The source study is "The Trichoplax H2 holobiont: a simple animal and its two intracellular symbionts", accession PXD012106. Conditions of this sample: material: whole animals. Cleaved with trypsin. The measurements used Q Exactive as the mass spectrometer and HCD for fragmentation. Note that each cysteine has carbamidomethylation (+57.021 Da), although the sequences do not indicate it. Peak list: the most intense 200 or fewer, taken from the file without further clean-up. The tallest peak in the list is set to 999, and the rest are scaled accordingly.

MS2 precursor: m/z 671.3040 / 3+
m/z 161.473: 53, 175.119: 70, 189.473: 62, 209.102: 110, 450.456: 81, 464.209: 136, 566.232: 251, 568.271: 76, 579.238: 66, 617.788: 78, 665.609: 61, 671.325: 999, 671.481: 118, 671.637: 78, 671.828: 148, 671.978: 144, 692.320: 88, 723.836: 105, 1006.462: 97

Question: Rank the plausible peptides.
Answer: HAQNDPDVEGEKLDSSDR
Estimated probability: 99%
Could also be: none found

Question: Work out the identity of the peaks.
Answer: b5 566.232, y4 464.209, b2 209.102, y13²⁺ 723.836, y9 1006.462, y6 692.320, y11²⁺ 617.788, y10²⁺ 568.271, y1 175.119, y5 579.238

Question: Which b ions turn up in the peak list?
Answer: b2 and b5.